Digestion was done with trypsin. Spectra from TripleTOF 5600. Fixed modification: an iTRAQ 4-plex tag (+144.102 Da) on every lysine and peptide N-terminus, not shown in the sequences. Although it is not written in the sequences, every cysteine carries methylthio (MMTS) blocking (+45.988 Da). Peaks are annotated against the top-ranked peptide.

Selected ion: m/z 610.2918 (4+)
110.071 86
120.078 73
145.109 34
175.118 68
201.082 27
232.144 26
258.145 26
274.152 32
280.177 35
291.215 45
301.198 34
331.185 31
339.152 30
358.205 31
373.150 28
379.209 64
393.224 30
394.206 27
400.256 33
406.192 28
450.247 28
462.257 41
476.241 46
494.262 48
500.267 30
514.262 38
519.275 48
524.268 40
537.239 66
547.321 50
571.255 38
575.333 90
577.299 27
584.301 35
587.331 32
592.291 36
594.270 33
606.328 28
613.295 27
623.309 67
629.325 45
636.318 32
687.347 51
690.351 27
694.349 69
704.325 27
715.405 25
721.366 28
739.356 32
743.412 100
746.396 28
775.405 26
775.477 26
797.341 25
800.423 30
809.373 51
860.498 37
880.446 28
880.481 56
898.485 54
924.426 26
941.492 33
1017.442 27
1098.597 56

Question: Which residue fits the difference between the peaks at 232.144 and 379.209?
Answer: The residue matching the gap of 147.065 is phenylalanine (F), residue mass 147.068.

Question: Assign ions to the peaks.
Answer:
mz,ion
175.118,y1
393.224,y3
623.309,y5
694.349,y6
809.373,y7
232.144,b1
379.209,b2
575.333,b4
743.412,b6
880.481,b7
1098.597,b9
584.301,b10-18^2+
110.071,immonium H
145.109,intact tag

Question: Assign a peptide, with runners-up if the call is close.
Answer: SFPVPAHFASQANMDAETFAR
Match confidence: 0.99

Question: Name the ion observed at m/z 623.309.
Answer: The signal at m/z 623.309 corresponds to y5, namely the last 5 residues (ETFAR), charge 1+.

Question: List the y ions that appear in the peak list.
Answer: y1, y3, y5, y6 and y7.

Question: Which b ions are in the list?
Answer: b1, b2, b4, b6, b7 and b9.

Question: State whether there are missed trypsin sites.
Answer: No.